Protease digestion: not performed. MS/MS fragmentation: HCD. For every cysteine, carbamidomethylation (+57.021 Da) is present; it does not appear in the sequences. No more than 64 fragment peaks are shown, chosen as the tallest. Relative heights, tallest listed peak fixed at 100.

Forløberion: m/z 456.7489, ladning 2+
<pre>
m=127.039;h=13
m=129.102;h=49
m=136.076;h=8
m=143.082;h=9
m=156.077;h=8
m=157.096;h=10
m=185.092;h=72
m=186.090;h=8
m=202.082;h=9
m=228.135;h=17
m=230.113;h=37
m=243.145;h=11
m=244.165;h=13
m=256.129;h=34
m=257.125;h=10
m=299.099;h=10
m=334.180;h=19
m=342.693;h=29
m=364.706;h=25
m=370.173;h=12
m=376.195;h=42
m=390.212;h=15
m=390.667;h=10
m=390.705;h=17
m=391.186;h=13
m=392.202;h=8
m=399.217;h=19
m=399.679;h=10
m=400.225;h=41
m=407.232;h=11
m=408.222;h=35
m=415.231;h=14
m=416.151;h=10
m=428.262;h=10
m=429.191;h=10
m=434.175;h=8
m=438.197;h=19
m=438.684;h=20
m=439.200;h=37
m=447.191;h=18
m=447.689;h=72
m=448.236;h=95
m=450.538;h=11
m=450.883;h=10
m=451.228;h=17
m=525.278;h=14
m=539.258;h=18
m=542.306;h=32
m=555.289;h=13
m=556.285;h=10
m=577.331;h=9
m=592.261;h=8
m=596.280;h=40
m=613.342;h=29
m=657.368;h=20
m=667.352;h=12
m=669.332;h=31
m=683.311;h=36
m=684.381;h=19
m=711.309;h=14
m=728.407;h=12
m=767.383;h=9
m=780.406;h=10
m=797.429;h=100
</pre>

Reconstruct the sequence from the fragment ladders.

The precursor ion at m/z 456.7489 carries charge 2+, so its neutral mass is 911.483 Da.

In the y series, reading runs from the C-terminus and begins at water plus a proton (19.018):
y2 244.165: +225.147 = a gap that fits K + P (order open)
y4 415.231: +171.066 = a gap that fits G + N (order open)
y6 657.368: +242.137 = a gap that fits E + L/I, or K + N (order open)
y7 728.407: +71.039 = A
The gap from the last y ion to the whole peptide (MH+) is 184.08, which corresponds to a gap that fits P + S (order open)

Beginning at a proton (1.007), read the b ions from the N-terminus:
b2 185.092: +184.085 = a gap that fits P + S (order open)
b3 256.129: +71.037 = A
b4 370.173: +114.044 = N
b6 555.289: +185.116 = a gap that fits G + K (order open)
b7 669.332: +114.043 = N
b8 797.429: +128.097 = K
MH+ - H2O - last b ion: 97.05 = P

Between the cleavages of b 370.173 and y 415.231, by the precursor mass: 128.09 = K
Between the cleavages of b 555.289 and y 415.231, by the precursor mass: 57.02 = G

Sequence with mass gaps: (184.085 Da)ANKGNKP.

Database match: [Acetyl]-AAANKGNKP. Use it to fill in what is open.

184.085 = [Acetyl]-AA (calculated 184.085)
Total: 911.482 Da calculated, 911.483 Da from the precursor.

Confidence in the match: 0.99
Ions assigned: 143.082 is internal AA | 157.096 is a2 | 185.092 is b2 | 228.135 is a3 | 243.145 is internal NK | 244.165 is y2 | 256.129 is b3 | 257.125 is internal AAN | 364.706 is y7(2+) | 370.173 is b4 | 390.212 is b8-18(2+) | 390.705 is b8-17(2+) | 399.217 is b8(2+) | 400.225 is y8(2+) | 415.231 is y4 | 428.262 is internal KGNK | 448.236 is p-17(2+) | 555.289 is b6 | 657.368 is y6 | 669.332 is b7 | 728.407 is y7 | 780.406 is b8-17 | 797.429 is b8